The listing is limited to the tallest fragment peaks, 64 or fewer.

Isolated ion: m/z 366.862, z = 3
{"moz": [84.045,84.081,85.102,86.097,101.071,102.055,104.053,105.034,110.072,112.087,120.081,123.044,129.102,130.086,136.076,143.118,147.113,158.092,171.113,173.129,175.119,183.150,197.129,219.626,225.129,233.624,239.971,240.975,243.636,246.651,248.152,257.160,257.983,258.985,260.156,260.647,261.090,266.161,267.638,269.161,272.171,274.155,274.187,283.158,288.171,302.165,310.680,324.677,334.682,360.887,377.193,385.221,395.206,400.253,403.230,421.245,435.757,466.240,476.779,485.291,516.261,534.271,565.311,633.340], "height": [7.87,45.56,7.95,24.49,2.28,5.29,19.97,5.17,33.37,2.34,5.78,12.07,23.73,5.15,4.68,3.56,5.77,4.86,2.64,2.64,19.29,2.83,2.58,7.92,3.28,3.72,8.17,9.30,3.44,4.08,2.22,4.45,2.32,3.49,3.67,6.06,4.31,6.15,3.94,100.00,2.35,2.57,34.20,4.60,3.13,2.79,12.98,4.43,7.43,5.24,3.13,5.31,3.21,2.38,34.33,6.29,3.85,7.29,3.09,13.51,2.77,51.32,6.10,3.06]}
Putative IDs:
* HKEAVMEVR, 99%
PTMs: none; Molecular formula: C46H79N15O14S; Monoisotopic mass: 1097.5652 Da; Explained intensity: 49%; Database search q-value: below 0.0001; Observed mass: 1097.564 Da
What each peak is: 534.271 [y4+]; 84.081 [imm. K-NH3]; 403.230 [y3+]; 274.187 [y2+]; 110.072 [imm. H]; 104.053 [imm. M]; 175.119 [y1+]; 84.045 [imm. E-H2O]; 466.240 [b4+]; 266.161 [b2+]; 565.311 [b5+]; 385.221 [y3-H2O+]; 102.055 [imm. E]; 158.092 [y1-NH3+]; 283.158 [b5++]; 257.160 [y2-NH3+]; 267.638 [y4++]; 233.624 [b4++]; 395.206 [b3+]; 377.193 [b3-H2O+]; 633.340 [y5+]; 516.261 [y4-H2O+]; 274.155 [b5-H2O++]; 112.087 [imm. R-NH3]; 248.152 [b2-H2O+]

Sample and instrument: Species in the dataset: Homo sapiens and Mus musculus. Peptides were produced with trypsin as the protease. Acquired on Q Exactive.